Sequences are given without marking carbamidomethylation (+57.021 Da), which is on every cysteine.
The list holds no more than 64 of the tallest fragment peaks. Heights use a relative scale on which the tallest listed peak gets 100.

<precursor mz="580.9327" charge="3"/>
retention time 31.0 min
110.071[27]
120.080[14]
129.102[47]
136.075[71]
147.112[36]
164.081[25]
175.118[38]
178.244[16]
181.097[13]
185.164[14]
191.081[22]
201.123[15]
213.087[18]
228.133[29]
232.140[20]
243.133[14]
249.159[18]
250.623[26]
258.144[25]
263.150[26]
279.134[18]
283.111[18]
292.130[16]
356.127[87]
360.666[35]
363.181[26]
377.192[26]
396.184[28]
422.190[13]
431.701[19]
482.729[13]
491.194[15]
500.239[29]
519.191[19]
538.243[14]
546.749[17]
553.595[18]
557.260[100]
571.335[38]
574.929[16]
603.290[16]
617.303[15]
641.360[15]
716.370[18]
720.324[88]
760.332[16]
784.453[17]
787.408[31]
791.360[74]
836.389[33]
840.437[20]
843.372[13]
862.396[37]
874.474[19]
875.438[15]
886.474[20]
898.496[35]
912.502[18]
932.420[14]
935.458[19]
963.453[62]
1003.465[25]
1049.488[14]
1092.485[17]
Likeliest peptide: QPM[+15.9949]YLETAAYGHMGR (prob. 99%)
PTMs: oxidation on M3
Molecular formula: C75H113N21O23S2
Precursor error: +0.2 ppm
Intensity explained: 55%
Backbone bonds with an ion: 12 of 14
Precursor neutral mass: 1739.776 Da
Order taken from the database: P2-Y4
Annotation: {"110.071": "imm H", "136.075": "imm Y", "175.118": "y1", "232.140": "y2", "243.133": "internal-LE", "250.623": "y4++", "279.134": "y5++", "292.130": "internal-AYG", "356.127": "b3-NH3", "360.666": "y6++", "363.181": "y3", "396.184": "y7++", "431.701": "y8++", "500.239": "y4", "519.191": "b4-NH3", "538.243": "y14+++", "546.749": "y10++", "557.260": "y5", "574.929": "p-H2O+++", "603.290": "y11++", "720.324": "y6", "760.332": "b6-H2O", "791.360": "y7", "862.396": "y8", "932.420": "b8-H2O", "963.453": "y9", "1092.485": "y10"}

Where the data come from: Sample organism: Prevotella intermedia ATCC 25611 = DSM 20706. Conditions of this sample: strain: ATCC 25611; medium: brain-heart infusion and tryptic soy broth with hemin, vitamin K and cysteine; time: 24 h growth. Digestion: trypsin. MS/MS acquired on Orbitrap Fusion Lumos.